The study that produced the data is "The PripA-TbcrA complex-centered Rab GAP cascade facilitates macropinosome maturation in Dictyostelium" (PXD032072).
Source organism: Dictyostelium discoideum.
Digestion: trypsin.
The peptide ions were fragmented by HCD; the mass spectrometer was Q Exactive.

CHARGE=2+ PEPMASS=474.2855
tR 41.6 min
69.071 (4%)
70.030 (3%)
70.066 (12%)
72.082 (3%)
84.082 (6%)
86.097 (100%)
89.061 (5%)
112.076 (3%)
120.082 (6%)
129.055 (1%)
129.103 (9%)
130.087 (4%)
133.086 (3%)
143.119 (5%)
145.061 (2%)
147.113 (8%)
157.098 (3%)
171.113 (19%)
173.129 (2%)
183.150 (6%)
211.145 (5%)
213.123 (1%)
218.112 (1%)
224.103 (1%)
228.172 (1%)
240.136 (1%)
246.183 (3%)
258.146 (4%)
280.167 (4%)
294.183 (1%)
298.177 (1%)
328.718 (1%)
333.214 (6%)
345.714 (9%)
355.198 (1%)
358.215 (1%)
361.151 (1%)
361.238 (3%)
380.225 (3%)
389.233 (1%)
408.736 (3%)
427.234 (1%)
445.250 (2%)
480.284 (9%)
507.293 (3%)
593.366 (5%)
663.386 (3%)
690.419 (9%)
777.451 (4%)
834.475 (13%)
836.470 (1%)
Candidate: IGSPLFSVK [99%]
Monoisotopic mass: 946.5488 Da
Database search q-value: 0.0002
Source protein: Elongation factor 2 (efbA, P15112)
Residues: 760-768
Organism: Dictyostelium discoideum
Identified fragments: Imm-P at 70.066, Imm-V at 72.082, Imm-K-17 at 84.082, Imm-L/I at 86.097, Imm-F at 120.082, y1-18 at 129.103, y1-17 at 130.087, a2 at 143.119, internal-GS at 145.061, y1 at 147.113, b2 at 171.113, internal-PL-28 at 183.150, internal-PL at 211.145, y2-18 at 228.172, b3-18 at 240.136, y2 at 246.183, b3 at 258.146, internal-SPL-18 at 280.167, internal-SPL at 298.177, y3 at 333.214, y6^2+ at 345.714, b4 at 355.198, internal-PLF at 358.215, y7-18^2+ at 380.225, y7^2+ at 389.233, y8-18^2+ at 408.736, y4 at 480.284, y5 at 593.366, y6 at 690.419, y7 at 777.451, y8 at 834.475